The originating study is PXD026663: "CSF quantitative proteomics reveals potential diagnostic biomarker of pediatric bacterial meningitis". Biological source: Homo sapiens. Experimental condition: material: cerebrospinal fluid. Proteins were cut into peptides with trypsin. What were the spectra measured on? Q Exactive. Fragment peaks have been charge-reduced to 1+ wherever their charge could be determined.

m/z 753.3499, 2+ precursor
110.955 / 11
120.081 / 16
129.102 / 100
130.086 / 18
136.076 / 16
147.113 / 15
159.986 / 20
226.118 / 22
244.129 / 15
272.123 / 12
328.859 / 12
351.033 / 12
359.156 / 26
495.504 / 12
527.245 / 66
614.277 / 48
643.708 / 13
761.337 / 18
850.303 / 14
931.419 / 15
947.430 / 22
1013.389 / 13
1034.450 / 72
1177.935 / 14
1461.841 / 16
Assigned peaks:
| m/z | ion |
|---|---|
| 147.113 | y1 |
| 527.245 | y5 |
| 614.277 | y6 |
| 947.430 | y8 |
| 1034.450 | y9 |
| 244.129 | b2 |
| 359.156 | b3 |
| 129.102 | y1-H2O |
| 130.086 | y1-NH3 |
| 226.118 | b2-H2O |
| 120.081 | immonium F |
Interpretation: DKDISWFSPN(-17.03)GEK
Conf.: likely, 70%
Alternative assignments: something else [unlikely, 30%]
Measured neutral mass: 1504.685 Da